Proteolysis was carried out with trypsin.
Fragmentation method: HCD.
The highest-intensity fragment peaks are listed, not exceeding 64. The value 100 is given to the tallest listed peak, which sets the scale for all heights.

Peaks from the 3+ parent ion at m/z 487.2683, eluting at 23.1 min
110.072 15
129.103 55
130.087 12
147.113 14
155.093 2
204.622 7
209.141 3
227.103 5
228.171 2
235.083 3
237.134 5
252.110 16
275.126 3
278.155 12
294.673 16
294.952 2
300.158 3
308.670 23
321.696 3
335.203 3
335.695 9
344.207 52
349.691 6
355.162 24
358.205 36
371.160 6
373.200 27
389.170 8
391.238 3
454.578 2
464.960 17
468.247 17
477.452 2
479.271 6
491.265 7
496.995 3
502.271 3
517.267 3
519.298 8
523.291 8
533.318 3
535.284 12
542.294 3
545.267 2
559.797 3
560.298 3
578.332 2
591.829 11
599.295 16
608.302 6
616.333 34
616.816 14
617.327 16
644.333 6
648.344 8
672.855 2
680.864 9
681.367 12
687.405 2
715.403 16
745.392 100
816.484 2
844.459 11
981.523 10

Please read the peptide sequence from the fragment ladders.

Precursor neutral mass is 1458.783 Da (m/z 487.2683, charge state 3+).

y-ion ladder, read starting at the C-terminus, from H2O plus a proton (19.018):
y1 147.113: +128.095 = K
y2 278.155: +131.042 = M
y3 391.238: +113.083 = L/I
y4 519.298: +128.060 = Q
y5 648.344: +129.046 = E
y6 745.392: +97.048 = P
y7 844.459: +99.067 = V
y8 981.523: +137.064 = H
Remainder from the last y ion to MH+: 478.27 = an open gap

b ions read from the N-terminal end; the starting point is a proton (1.007):
b2 228.171: +227.164 = a gap (could be K + V, in either order)
b4 479.271: +251.100 = a gap (could be H + N, in either order)
b5 616.333: +137.062 = H
b6 715.403: +99.070 = V

What the steps support is {227.164}{251.100}HVPEQLMK; they leave the rest open. L = Leu or Ile.

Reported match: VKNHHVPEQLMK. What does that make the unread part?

Gap 227.164 -> VK (227.163)
Gap 251.100 -> NH (251.102)
Calculated mass 1458.777 Da; observed 1458.783 Da.

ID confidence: firm
Fragment matches: 147.113 y1; 278.155 y2; 391.238 y3; 519.298 y4; 648.344 y5; 745.392 y6; 373.200 y6++; 844.459 y7; 981.523 y8; 491.265 y8++; 559.797 y9++; 616.816 y10++; 680.864 y11++; 228.171 b2; 479.271 b4; 616.333 b5; 308.670 b5++; 715.403 b6; 358.205 b6++; 535.284 b9++; 591.829 b10++; 129.103 y1-H2O; 130.087 y1-NH3; 502.271 y4-NH3; 608.302 y10-NH3++; 300.158 b5-NH3++; 349.691 b6-NH3++; 687.405 a6; 209.141 int HV-CO; 227.103 int PE; 237.134 int HV; 252.110 int NH; 275.126 int HH; 355.162 int PEQ; 389.170 int NHH; 468.247 int PEQL; 517.267 int KNHH; 110.072 Imm-H; 560.298 y9++ M+1; 681.367 y11++ M+1